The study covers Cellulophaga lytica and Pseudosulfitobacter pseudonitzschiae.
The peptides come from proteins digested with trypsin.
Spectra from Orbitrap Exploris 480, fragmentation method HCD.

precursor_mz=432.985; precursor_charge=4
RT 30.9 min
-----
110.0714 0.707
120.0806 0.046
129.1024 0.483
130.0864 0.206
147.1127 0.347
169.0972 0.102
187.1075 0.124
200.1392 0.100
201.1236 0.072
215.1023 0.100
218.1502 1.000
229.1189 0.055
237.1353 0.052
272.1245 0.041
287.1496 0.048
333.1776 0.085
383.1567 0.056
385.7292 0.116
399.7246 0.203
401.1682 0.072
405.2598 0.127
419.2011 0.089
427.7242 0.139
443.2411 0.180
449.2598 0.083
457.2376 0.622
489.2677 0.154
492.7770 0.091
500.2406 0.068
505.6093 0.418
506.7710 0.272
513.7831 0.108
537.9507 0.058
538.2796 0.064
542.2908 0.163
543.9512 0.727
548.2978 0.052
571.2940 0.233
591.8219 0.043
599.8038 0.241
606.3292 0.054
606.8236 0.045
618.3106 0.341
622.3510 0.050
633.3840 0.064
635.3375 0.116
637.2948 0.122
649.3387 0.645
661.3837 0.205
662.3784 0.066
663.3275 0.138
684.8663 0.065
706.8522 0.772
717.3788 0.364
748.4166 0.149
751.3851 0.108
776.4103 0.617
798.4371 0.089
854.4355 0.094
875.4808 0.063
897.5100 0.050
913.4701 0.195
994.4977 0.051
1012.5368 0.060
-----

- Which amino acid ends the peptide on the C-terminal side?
  It is lysine (K).

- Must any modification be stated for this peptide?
  The answer is no.

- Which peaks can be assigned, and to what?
  147.11 y1, 218.15 y2, 333.18 y3, 489.27 y5, 618.31 y6, 717.38 y7, 854.44 y8, 427.72 y8^2, 606.33 y11^2, 505.61 y13^3, 543.95 y14^3, 215.10 b2, 875.48 b7, 1012.54 b8, 506.77 b8^2, 649.34 b11^2, 129.10 y1-18, 130.09 y1-17, 200.14 y2-18, 201.12 y2-17, 187.11 a2, 229.12 internal VE, 237.14 internal HV, 272.12 internal GVD, 401.17 internal EGVD, 419.20 internal DFR, 548.30 internal FRPF, 110.07 imm H, 120.08 imm F

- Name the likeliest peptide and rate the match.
  #1 VDFRPFIHVEGVDAK | 99%

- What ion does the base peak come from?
  Peak at m/z 218.1502, assigned y2: the last 2 residues (AK), charge 1+.

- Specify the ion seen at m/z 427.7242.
  Ion: y8^2. m/z: 427.7242. Corresponds to the last 8 residues (HVEGVDAK), charge 2+.

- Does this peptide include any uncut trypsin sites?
  No missed sites.

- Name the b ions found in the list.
  b2, b7, b8 and b11.